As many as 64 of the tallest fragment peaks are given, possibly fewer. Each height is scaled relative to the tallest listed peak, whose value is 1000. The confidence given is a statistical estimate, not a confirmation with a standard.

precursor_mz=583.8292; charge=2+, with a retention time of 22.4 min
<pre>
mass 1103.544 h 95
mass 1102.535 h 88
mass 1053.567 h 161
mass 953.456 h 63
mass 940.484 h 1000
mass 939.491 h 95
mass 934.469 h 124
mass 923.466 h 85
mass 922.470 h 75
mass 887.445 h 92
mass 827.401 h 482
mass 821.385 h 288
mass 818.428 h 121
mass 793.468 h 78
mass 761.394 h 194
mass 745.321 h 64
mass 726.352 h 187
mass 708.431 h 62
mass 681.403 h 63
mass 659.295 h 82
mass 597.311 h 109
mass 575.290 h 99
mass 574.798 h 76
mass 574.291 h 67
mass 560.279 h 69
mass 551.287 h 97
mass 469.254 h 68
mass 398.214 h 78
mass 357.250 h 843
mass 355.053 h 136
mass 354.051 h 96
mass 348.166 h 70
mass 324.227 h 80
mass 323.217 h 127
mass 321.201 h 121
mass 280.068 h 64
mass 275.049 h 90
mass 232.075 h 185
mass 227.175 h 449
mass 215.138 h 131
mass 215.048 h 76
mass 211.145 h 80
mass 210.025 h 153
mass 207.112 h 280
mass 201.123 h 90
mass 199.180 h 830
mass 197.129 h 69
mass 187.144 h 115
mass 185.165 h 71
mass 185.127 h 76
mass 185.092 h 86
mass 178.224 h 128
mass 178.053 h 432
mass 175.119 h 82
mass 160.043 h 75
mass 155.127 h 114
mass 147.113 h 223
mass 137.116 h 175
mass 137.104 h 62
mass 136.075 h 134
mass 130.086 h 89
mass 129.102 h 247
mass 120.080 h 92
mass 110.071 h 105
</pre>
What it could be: {"IILTEQANEK(+8.01)": "99%"}
Theoretical neutral mass: 1165.6434 Da
Bond coverage: 8 of 9
Protein: Chromosome-associated kinesin KIF4A (KIF4A, O95239)
Protein's organism: Homo sapiens
Observed mass: 1165.644 Da
Order taken from the database: N8-E9
What each peak is:
| m/z | ion |
|---|---|
| 940.484 | y8 |
| 199.180 | a2 |
| 827.401 | y7 |
| 227.175 | b2 |
| 726.352 | y6 |
| 137.116 | y1-H2O |
| 1053.567 | y9 |
| 155.127 | y1 |
| 597.311 | y5 |
| 923.466 | y8-NH3 |
| 398.214 | y3 |
| 922.470 | y8-H2O |
| 469.254 | y4 |

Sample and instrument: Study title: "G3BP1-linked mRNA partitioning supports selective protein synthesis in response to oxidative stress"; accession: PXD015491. The sample comes from Homo sapiens. Recorded for this sample: strain: PC-3; material: cells; extract: streptavidin pull-down of APEX-biotinylated proteins; silac mix: light empty-vector APEX control and heavy APEX-G3BP1. enzyme=trypsin. The instrument in this experiment was Orbitrap Fusion Lumos; ions were fragmented by HCD.